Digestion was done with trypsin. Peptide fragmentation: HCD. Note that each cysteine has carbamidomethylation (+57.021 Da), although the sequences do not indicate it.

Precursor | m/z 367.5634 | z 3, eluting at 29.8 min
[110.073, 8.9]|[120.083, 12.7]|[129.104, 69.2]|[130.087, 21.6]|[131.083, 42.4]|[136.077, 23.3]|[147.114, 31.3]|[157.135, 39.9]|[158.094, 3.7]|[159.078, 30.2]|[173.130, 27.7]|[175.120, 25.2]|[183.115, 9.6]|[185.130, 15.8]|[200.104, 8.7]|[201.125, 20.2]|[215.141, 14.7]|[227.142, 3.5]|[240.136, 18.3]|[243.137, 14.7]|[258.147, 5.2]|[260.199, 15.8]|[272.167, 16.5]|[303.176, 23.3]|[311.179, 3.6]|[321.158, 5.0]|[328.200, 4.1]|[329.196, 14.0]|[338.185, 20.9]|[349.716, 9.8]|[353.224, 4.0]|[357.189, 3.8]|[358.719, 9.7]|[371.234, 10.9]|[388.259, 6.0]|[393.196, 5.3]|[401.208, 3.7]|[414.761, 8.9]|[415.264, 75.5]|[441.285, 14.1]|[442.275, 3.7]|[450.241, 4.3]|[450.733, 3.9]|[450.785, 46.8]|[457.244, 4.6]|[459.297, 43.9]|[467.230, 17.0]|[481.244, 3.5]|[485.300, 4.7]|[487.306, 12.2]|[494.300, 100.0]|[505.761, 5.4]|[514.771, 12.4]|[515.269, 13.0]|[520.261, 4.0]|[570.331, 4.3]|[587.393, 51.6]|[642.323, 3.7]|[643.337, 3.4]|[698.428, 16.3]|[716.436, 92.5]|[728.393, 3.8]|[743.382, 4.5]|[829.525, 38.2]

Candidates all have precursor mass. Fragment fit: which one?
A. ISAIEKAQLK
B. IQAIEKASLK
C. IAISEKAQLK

(A)
Matched b and y ions: 12 for A, 3 for B and 9 for C.

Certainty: 99%
Labelled peaks: 129.104: y1-H2O | 130.087: y1-NH3 | 131.083: SA-CO internal | 147.114: y1 | 157.135: AI-CO internal | 159.078: SA internal | 173.130: a2 | 183.115: b2-H2O | 185.130: AI internal | 200.104: AQ internal | 201.125: b2 | 215.141: IE-CO internal | 240.136: EK-H2O internal | 243.137: IE internal | 258.147: EK internal | 260.199: y2 | 328.200: KAQ internal | 349.716: y6-H2O²⁺ | 358.719: y6²⁺ | 371.234: y3-NH3 | 388.259: y3 | 401.208: SAIE internal | 415.264: y7²⁺ | 441.285: y4-H2O | 442.275: y4-NH3 | 450.785: y8²⁺ | 457.244: EKAQ internal | 459.297: y4 | 485.300: y9-H2O²⁺ | 494.300: y9²⁺ | 587.393: y5 | 698.428: y6-H2O | 716.436: y6 | 829.525: y7